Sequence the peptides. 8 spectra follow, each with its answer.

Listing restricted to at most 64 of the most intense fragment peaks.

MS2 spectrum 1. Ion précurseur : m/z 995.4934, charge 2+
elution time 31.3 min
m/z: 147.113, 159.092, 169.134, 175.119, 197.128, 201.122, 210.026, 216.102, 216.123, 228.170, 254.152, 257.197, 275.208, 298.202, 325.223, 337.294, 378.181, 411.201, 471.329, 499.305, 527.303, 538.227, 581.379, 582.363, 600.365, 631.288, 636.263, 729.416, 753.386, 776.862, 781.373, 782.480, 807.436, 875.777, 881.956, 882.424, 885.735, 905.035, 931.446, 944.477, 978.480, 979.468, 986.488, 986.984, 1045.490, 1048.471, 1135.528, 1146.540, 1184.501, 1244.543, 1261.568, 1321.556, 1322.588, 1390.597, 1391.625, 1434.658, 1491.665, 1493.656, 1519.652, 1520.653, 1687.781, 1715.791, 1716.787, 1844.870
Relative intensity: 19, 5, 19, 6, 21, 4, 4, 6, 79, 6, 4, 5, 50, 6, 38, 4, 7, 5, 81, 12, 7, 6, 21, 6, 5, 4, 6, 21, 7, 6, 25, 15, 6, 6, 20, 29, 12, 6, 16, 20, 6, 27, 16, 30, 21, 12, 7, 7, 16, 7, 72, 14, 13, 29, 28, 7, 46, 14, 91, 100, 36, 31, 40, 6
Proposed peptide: RGFC[Carbamidomethyl]FITYTDEEPVKK (prob. 0.99)
Error: +2.8 ppm | Bond coverage: 9 of 15 | Taxon: Homo sapiens | Neutral mass: 1988.972 Da
Ion assignments: {"y1": 147.113, "int(PV-28)": 169.134, "int(PV)": 197.128, "int(VK)": 228.170, "y2-18": 257.197, "y2": 275.208, "int(PVK)": 325.223, "y4": 471.329, "y5-18": 582.363, "y5": 600.365, "b10^2+": 631.288, "y6": 729.416, "a6": 753.386, "b6": 781.373, "b7": 882.424, "parent-18^2+": 986.488, "parent-17^2+": 986.984, "b8": 1045.490, "b9": 1146.540, "b10-17": 1244.543, "b10": 1261.568, "b11": 1390.597, "a12": 1491.665, "b12": 1519.652, "b12 13C": 1520.653, "a14": 1687.781, "b14": 1715.791, "b14 13C": 1716.787}

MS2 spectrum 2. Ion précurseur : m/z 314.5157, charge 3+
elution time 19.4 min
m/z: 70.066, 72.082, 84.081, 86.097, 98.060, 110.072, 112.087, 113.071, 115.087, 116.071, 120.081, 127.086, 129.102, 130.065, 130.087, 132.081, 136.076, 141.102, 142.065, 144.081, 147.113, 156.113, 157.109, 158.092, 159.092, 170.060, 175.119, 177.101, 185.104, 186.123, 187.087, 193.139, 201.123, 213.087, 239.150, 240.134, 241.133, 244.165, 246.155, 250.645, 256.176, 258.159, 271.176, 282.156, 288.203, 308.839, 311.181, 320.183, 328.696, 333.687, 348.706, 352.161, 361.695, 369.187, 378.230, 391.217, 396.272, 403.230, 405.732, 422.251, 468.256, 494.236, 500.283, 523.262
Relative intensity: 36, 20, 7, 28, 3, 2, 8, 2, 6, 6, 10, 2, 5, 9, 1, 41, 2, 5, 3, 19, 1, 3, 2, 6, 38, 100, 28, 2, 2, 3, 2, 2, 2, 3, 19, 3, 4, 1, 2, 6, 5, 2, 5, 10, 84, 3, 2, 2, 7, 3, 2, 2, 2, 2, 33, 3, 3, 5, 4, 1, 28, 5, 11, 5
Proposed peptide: WVRPDLR (prob. 0.99)
Error: +1.0 ppm | Bond coverage: 6 of 6 | Taxon: Homo sapiens | Neutral mass: 940.525 Da
Ion assignments: {"immonium P": 70.066, "immonium V": 72.082, "immonium L/I": 86.097, "immonium R-17": 112.087, "y1-18": 157.109, "y1-17": 158.092, "immonium W": 159.092, "y1": 175.119, "int(PD)": 213.087, "y4^2+": 250.645, "int(VR)": 256.176, "a2": 258.159, "y2-17": 271.176, "y2": 288.203, "parent-17^3+": 308.839, "y5-17^2+": 320.183, "y5^2+": 328.696, "int(RPD)": 369.187, "y6^2+": 378.230, "y3": 403.230, "int(VRPD)": 468.256, "y4": 500.283}

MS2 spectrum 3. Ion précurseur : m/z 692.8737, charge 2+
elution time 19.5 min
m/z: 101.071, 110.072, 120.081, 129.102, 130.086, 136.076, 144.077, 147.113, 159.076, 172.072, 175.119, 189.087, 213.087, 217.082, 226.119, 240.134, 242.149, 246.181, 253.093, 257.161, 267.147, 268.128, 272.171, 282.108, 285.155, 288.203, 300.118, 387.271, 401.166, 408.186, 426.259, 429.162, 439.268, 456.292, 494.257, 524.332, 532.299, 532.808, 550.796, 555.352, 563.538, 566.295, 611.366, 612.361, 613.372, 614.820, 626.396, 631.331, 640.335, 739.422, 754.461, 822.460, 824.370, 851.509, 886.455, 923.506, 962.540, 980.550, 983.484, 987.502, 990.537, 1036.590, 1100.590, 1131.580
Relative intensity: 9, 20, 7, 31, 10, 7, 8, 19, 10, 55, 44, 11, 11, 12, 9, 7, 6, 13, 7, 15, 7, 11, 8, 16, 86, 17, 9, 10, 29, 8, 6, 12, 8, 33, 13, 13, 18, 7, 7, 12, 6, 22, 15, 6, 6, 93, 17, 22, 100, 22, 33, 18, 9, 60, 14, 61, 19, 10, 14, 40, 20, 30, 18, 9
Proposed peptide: NGLITM[Oxidation]QSHVIR (prob. 0.99)
Error: +2.6 ppm | Bond coverage: 10 of 11 | Taxon: Homo sapiens | Neutral mass: 1383.733 Da
Ion assignments: {"immonium Q": 101.071, "immonium H": 110.072, "a2": 144.077, "b2": 172.072, "y1": 175.119, "a3": 257.161, "b3-18": 267.147, "b3-17": 268.128, "b3": 285.155, "y2": 288.203, "y3": 387.271, "y8^2+": 494.257, "y4": 524.332, "y9^2+": 550.796, "y5": 611.366, "y6": 739.422, "y7-64": 822.460, "y7": 886.455, "y8-64": 923.506, "y8": 987.502, "y9-64": 1036.590, "y9": 1100.590}

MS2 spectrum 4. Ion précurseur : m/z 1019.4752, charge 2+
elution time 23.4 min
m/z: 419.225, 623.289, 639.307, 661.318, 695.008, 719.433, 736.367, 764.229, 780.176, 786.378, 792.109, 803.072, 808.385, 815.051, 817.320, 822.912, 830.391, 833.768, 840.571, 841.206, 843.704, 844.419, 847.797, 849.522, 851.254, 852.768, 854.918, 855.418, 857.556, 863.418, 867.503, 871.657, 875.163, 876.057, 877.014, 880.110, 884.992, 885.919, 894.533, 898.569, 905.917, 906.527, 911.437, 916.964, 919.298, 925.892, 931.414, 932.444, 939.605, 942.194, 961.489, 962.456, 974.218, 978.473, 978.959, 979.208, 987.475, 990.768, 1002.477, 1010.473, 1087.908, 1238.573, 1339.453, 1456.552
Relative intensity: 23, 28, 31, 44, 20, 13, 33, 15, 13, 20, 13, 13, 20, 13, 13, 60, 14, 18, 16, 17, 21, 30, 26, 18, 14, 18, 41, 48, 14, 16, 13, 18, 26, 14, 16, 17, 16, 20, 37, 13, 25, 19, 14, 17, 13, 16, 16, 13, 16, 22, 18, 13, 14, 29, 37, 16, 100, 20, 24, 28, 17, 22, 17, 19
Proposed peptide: DVDHRLPGSQM[Oxidation]FGYGQSK (prob. 0.90)
Error: -0.8 ppm | Bond coverage: 6 of 17 | Taxon: Homo sapiens | Neutral mass: 2036.936 Da
Ion assignments: {"y4": 419.225, "b5": 623.289, "y6": 639.307, "b6": 736.367, "y7": 786.378, "y15-64^2+": 822.912, "y15^2+": 854.918, "y15^2+ 13C": 855.418, "parent-64^2+": 987.475, "parent-18^2+": 1010.473, "y12-64": 1238.573}

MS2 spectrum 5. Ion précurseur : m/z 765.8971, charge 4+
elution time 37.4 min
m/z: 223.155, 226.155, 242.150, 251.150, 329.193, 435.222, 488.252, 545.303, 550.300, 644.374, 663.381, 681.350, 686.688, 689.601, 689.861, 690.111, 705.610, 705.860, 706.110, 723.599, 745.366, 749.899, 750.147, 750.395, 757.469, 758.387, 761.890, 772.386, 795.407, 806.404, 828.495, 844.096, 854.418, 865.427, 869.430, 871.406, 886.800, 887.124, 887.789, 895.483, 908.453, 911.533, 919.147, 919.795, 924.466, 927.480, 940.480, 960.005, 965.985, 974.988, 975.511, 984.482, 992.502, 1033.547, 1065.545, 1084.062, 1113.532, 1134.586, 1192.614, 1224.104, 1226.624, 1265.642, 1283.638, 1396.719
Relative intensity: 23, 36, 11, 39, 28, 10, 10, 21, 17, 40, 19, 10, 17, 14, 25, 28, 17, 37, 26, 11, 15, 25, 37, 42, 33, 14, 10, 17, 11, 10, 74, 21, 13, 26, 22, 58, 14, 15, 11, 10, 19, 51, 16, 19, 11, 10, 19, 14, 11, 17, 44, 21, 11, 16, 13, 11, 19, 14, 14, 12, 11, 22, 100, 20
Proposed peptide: GLAPKFDTTFESARPTQTHM[Oxidation]ALVQLER (prob. 0.99)
Error: +3.1 ppm | Bond coverage: 13 of 26 | Taxon: Homo sapiens | Neutral mass: 3059.559 Da
Ion assignments: {"b3": 242.150, "int(PKFD)": 488.252, "y4": 545.303, "y5": 644.374, "y24^4+": 705.610, "y24^4+ 13C": 705.860, "y24^4+ 13C2": 706.110, "parent-64^4+": 749.899, "parent-64^4+ 13C": 750.147, "parent-64^4+ 13C2": 750.395, "y6": 757.469, "y13-17^2+": 761.890, "b22^3+": 806.404, "y7": 828.495, "y22^3+": 865.427, "y16-64^2+": 895.483, "y8-64": 911.533, "b25^3+": 919.795, "b17^2+": 924.466, "y16^2+": 927.480, "y24^3+": 940.480, "b18-18^2+": 965.985, "b18^2+": 974.988, "y8": 975.511, "y18-64^2+": 1033.547, "y18^2+": 1065.545, "y21^2+": 1224.104}

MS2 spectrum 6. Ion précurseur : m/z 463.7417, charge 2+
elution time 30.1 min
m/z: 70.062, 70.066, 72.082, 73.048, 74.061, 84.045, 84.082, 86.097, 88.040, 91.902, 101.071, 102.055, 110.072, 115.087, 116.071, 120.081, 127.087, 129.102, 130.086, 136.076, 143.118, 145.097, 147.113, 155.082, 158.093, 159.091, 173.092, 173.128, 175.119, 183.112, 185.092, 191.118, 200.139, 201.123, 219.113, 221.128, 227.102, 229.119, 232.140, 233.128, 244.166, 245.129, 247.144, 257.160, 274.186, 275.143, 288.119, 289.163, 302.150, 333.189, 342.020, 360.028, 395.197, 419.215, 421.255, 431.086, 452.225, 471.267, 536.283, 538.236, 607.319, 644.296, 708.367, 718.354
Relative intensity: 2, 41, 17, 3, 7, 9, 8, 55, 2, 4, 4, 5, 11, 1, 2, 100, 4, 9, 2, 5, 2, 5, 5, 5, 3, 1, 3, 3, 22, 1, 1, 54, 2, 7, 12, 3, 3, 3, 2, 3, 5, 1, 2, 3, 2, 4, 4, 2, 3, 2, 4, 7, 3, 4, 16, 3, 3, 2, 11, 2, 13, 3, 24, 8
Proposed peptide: AFTADFVR (prob. 0.99)
Error: +3.3 ppm | Bond coverage: 6 of 7 | Taxon: Homo sapiens | Neutral mass: 925.469 Da
Ion assignments: {"immonium V": 72.082, "immonium T": 74.061, "immonium D": 88.040, "immonium F": 120.081, "int(TA-28)": 145.097, "int(TA-18)": 155.082, "y1-17": 158.093, "int(TA)": 173.092, "y1": 175.119, "a2": 191.118, "b2": 219.113, "int(FV)": 247.144, "y2-17": 257.160, "y2": 274.186, "int(TAD)": 288.119, "b3-18": 302.150, "y7-18^2+": 419.215, "y3": 421.255, "y4": 536.283, "y5": 607.319, "y6": 708.367}

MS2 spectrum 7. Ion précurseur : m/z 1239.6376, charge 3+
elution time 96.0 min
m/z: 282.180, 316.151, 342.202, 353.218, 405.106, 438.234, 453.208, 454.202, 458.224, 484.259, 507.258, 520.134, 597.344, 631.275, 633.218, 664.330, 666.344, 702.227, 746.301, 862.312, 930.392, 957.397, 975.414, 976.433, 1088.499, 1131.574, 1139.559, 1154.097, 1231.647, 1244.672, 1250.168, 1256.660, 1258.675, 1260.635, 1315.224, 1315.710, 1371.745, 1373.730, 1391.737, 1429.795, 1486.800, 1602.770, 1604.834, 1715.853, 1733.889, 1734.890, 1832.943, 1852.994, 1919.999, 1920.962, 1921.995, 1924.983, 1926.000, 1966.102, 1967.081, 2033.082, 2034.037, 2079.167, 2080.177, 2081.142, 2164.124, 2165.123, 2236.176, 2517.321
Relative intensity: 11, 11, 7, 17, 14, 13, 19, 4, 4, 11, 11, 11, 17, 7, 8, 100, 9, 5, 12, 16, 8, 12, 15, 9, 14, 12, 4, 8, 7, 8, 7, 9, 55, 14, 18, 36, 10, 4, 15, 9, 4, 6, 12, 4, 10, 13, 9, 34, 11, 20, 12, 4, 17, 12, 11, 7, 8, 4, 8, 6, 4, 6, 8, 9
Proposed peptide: AASLDC[Carbamidomethyl]EDLLLPIAAMLSVENVFIRPVDPEYQK (prob. 0.99)
Error: +1.8 ppm | Bond coverage: 16 of 32 | Taxon: Homo sapiens | Neutral mass: 3715.891 Da
Ion assignments: {"int(PIA)": 282.180, "int(SLD)": 316.151, "int(DLL)": 342.202, "int(PIAA)": 353.218, "int(DC[Carbamidomethyl]E)": 405.106, "y3": 438.234, "b5": 458.224, "int(PIAAM)": 484.259, "int(DC[Carbamidomethyl]ED)": 520.134, "int(PIAAML)": 597.344, "y5": 664.330, "b8": 862.312, "b9-18": 957.397, "b9": 975.414, "b10": 1088.499, "y9": 1131.574, "y10": 1244.672, "y22-17^2+": 1250.168, "y22^2+": 1258.675, "y23^2+": 1315.224, "y24^2+": 1371.745, "y11-18": 1373.730, "y11": 1391.737, "y13": 1604.834, "y14-18": 1715.853, "y14": 1733.889, "y14 13C": 1734.890, "y15": 1832.943, "y16": 1919.999, "y17": 2033.082, "y18": 2164.124, "y18 13C": 2165.123}

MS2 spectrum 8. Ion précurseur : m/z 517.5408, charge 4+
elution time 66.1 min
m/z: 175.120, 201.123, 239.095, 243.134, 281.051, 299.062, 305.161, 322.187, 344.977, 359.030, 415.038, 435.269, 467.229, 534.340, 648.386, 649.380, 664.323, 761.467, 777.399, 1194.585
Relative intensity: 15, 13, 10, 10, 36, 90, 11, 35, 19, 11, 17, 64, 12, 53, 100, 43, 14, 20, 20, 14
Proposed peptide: AQHQQALSSLELLNVLFR (prob. 0.90)
Error: +3.3 ppm | Bond coverage: 8 of 17 | Taxon: Homo sapiens | Neutral mass: 2066.134 Da
Ion assignments: {"y1": 175.120, "int(LS)": 201.123, "int(LE)": 243.134, "y2-17": 305.161, "y2": 322.187, "y3": 435.269, "b9-18^2+": 467.229, "y4": 534.340, "y5": 648.386, "b6": 664.323, "y6": 761.467, "b7": 777.399}

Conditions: The biological source of the sample is Homo sapiens. The study asks how SIRT6 and the anaphase-promoting complex (APC/C) regulate each other during mitosis. HEK293T cells stably expressing FLAG-tagged SIRT6 or an empty vector were arrested in mitosis with paclitaxel, and anti-FLAG immunoprecipitates were analysed by affinity purification mass spectrometry to find SIRT6 interaction partners. Recorded for this sample: strain: HEK293T; material: cells; treatment: paclitaxel (mitotic arrest); time: mitosis; medium: DMEM with 10% fetal bovine serum; extract: anti-FLAG immunoprecipitation, in-gel digest. Digestion was done with trypsin. How were the spectra acquired? On Q Exactive HF, using HCD.